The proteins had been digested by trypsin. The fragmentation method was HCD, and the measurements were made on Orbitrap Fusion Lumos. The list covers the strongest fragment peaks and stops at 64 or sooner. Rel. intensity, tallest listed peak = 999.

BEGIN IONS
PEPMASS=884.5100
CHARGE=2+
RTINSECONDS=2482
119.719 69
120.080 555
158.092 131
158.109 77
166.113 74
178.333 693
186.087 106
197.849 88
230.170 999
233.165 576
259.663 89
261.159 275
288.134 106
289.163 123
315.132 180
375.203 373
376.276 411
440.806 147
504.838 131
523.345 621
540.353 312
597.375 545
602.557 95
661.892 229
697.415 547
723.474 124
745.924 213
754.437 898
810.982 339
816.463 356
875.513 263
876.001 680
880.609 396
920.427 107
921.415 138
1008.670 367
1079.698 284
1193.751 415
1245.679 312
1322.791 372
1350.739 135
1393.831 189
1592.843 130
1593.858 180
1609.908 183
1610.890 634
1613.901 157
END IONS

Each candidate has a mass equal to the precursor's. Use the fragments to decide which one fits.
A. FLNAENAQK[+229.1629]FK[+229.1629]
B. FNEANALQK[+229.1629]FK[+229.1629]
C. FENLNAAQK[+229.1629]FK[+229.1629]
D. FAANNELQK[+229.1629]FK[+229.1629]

Choice A (FLNAENAQK[+229.1629]FK[+229.1629]).

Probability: 0.99
Matched peaks: F immonium at 120.08, int. NA-CO at 158.09, int. NA at 186.09, whole tag at 230.17, a2 at 233.17, b2 at 261.16, int. NAE at 315.13, b3 at 375.20, y1 at 376.28, y2 at 523.35, y5++ at 540.35, y6++ at 597.38, y7++ at 661.89, y8++ at 697.42, y9-NH3++ at 745.92, y9++ at 754.44, y10++ at 810.98, prec-H2O++ at 875.51, prec-NH3++ at 876.00, y3 at 880.61, y4 at 1008.67, y5 at 1079.70, y6 at 1193.75, b9 at 1245.68, y7 at 1322.79, y8 at 1393.83